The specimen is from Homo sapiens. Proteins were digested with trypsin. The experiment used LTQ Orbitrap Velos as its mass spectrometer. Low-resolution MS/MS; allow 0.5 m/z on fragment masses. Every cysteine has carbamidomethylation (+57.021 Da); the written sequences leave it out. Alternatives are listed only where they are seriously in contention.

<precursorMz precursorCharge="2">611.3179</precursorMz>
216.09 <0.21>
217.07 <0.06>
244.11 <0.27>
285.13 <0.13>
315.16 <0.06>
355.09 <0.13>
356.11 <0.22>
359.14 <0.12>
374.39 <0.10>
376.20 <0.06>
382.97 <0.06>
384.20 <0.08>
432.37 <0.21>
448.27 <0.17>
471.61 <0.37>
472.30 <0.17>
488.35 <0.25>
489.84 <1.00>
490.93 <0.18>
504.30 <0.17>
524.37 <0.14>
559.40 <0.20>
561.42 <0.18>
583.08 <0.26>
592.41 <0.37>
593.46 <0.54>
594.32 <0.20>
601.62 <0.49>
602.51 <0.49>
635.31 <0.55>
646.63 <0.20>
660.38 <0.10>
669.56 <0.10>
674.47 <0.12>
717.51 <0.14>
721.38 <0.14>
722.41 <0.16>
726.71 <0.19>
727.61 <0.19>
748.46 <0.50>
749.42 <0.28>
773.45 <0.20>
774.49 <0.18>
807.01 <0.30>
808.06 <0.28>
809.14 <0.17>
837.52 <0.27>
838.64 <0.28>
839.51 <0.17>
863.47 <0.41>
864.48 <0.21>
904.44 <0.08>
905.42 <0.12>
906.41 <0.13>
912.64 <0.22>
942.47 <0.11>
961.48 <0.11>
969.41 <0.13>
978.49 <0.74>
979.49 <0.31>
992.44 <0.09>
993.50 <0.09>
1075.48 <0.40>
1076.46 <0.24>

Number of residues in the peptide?
It has 10 residues.

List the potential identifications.
GWDDLFNKVK, 0.99

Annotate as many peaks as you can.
[(489.84, "y8^2+"), (978.49, "y8"), (635.31, "y5"), (748.46, "y6"), (863.47, "y7"), (1075.48, "b9"), (979.49, "y8 isotope"), (749.42, "y6 isotope"), (244.11, "b2"), (583.08, "y9^2+"), (488.35, "y4"), (1076.46, "b9 isotope"), (864.48, "y7 isotope"), (216.09, "a2"), (432.37, "y7^2+"), (359.14, "b3"), (961.48, "y8-17"), (374.39, "y3")]

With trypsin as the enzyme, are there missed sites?
Missed after K8; count 1.

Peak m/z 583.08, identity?
The m/z 583.08 peak is y9^2+, meaning the last 9 residues (WDDLFNKVK), charge 2+.

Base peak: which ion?
The signal at m/z 489.84 is annotated y8^2+: the last 8 residues (DDLFNKVK), charge 2+.